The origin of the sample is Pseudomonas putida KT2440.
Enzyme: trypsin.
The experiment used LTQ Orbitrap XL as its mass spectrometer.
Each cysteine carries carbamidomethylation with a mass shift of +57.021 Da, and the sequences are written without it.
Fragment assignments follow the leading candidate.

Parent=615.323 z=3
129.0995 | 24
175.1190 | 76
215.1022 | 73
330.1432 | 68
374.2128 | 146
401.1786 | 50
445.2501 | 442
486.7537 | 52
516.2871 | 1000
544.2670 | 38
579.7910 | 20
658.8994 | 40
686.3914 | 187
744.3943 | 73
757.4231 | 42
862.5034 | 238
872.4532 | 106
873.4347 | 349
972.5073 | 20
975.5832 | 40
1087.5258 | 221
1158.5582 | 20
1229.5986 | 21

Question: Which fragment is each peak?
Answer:
mz,ion
175.12,y1 +R
374.21,y3 +AQ
445.25,y4 +A
686.39,y7 +AVA
757.42,y8 +A
872.45,y9 +D
516.29,b5
744.39,b7 +VE
873.43,b8 +E
972.51,b9 +V
1087.53,b10 +D
1158.56,b11 +A
1229.60,b12 +A
215.10,int VD

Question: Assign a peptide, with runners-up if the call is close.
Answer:
1. VPFATVEEVDAAVAAAQR (99%)

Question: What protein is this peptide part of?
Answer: methylmalonate-semialdehyde dehydrogenase (CoA acylating) (mmsA-II, Q88E01), residues 46 to 63.

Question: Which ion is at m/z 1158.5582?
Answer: Ion b11 is the peak at m/z 1158.5582: the first 11 residues (VPFATVEEVDA), charge 1+.